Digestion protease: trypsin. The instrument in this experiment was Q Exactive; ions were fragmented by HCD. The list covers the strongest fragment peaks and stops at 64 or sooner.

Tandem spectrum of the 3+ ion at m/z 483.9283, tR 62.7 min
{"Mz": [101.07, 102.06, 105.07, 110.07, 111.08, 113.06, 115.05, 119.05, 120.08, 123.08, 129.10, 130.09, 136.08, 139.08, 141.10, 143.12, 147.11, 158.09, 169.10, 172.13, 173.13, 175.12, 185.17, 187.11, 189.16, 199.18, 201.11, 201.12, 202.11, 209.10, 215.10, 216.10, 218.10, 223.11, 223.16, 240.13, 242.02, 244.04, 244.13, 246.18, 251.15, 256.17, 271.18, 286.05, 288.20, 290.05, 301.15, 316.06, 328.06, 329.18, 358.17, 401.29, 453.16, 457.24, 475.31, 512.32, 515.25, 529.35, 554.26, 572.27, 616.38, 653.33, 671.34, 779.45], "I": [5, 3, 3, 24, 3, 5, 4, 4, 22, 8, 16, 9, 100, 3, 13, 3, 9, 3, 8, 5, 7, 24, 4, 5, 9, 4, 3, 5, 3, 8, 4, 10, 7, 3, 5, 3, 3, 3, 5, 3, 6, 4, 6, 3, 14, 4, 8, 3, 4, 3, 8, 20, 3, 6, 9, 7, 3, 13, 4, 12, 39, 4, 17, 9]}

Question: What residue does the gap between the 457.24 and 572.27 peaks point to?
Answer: Observed 115.03, residue mass 115.03, matched to aspartate (D).

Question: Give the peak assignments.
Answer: 175.12 y1 | 288.20 y2 | 401.29 y3 | 529.35 y4 | 616.38 y5 | 779.45 y6 | 358.17 b2 | 457.24 b3 | 572.27 b4 | 671.34 b5 | 158.09 y1-NH3 | 271.18 y2-NH3 | 512.32 y4-NH3 | 554.26 b4-H2O | 653.33 b5-H2O | 187.11 internal-DV-CO | 215.10 internal-DV | 216.10 internal-SQ | 329.18 internal-SQI | 101.07 immonium Q | 136.08 immonium Y

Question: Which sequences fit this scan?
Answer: K[GG]DVDVYSQILR
Certainty: very high

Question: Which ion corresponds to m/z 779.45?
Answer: m/z 779.45 is due to y6, that is, the last 6 residues (YSQILR), charge 1+.

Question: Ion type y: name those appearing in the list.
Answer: y1, y2, y3, y4, y5 and y6.

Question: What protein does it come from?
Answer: Nuclear pore complex protein Nup85 (NUP85, Q9BW27), residues 59 to 69.